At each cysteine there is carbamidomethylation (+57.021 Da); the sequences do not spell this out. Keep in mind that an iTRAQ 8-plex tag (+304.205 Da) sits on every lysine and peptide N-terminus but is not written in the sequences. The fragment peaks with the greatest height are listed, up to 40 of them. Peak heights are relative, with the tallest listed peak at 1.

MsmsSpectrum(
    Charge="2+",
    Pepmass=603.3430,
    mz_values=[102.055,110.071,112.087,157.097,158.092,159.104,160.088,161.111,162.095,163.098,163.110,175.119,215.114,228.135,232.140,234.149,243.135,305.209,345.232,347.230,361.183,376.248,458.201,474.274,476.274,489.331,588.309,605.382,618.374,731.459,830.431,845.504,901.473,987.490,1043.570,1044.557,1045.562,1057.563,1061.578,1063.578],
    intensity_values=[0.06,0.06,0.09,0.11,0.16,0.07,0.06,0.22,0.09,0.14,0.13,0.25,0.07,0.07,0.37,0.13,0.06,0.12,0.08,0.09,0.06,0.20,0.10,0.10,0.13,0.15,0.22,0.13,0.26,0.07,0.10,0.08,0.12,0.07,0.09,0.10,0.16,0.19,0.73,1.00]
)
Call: AIELNQ(+0.98)GR - confident, 99%
Mods: deamidation on Q6
Calculated mass: 1204.6719 Da
Precursor error: -0.3 ppm
Neutral mass: 1204.671 Da
Fragment assignments:
- 102.06: immonium E
- 112.09: immonium R-NH3
- 158.09: y1-NH3
- 175.12: y1
- 215.11: y2-NH3
- 232.14: y2
- 361.18: y3
- 376.25: b1
- 458.20: y4-NH3
- 489.33: b2
- 588.31: y5
- 618.37: b3
- 731.46: b4
- 830.43: y7
- 845.50: b5

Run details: The sample is from Phaeodactylum tricornutum. The diatom Phaeodactylum tricornutum was grown under varying iron levels over a diel cycle, or under short-term nitrogen changes with different nitrogen sources. The proteome and phosphoproteome were profiled with iTRAQ labelling to find phosphorylation changes tied to nutrient status. The proteins underwent trypsin digestion. Instrument for these spectra: LTQ Orbitrap Velos.